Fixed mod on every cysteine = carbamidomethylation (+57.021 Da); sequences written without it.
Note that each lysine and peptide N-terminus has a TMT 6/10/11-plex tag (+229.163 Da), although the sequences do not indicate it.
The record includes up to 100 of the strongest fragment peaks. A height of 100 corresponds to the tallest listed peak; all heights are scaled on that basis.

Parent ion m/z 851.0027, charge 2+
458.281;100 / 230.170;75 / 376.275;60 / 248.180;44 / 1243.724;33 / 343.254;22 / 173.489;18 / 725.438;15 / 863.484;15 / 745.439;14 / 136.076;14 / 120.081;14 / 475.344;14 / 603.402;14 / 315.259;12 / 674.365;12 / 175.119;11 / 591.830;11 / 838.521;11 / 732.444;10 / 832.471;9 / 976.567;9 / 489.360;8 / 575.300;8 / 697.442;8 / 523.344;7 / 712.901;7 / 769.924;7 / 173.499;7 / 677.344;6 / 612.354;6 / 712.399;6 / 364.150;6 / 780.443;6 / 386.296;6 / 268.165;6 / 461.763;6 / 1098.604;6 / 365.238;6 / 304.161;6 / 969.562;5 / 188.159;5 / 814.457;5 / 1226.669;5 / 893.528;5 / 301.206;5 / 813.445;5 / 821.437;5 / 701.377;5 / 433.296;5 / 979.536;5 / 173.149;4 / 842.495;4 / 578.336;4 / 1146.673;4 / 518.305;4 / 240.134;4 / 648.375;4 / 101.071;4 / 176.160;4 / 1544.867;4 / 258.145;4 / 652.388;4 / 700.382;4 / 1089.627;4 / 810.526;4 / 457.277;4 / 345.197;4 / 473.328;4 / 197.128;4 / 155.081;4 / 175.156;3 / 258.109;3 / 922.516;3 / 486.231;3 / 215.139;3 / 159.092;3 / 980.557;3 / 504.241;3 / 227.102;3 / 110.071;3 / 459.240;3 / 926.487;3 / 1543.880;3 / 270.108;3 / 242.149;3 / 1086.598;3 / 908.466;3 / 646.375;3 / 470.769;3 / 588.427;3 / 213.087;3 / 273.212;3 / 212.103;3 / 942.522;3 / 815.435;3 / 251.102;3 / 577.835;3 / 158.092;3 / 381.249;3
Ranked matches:
* LDPGLIMEQVK - firm
PTMs: only the fixed ones
Bond coverage: 10 of 10
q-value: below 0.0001
Protein match: Translocase of inner mitochondrial membrane 13 (TIMM13, A0A4X1VTJ6)
Position in protein: 17-27
Taxon: Sus scrofa
Residues the ladder does not order: none
Peaks accounted for: {"376.275": "y1", "475.344": "y2", "603.402": "y3", "732.444": "y4", "863.484": "y5", "976.567": "y6", "1146.673": "y8", "1243.724": "y9", "343.254": "b1", "458.281": "b2", "612.354": "b4", "725.438": "b5", "838.521": "b6", "969.562": "b7", "1098.604": "b8", "1226.669": "b9", "315.259": "a1", "697.442": "a5", "810.526": "a6", "842.495": "precursor-NH3 2+", "268.165": "internal PGL", "270.108": "internal DPG", "381.249": "internal PGLI", "101.071": "imm(Q)", "230.170": "whole tag"}

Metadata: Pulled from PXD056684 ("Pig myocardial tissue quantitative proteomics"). The sample comes from Sus scrofa domesticus. Experimental condition: strain: Large White; material: myocardial tissue. For digestion, trypsin was used. Fragmentation was carried out by HCD, with Orbitrap Fusion as the instrument.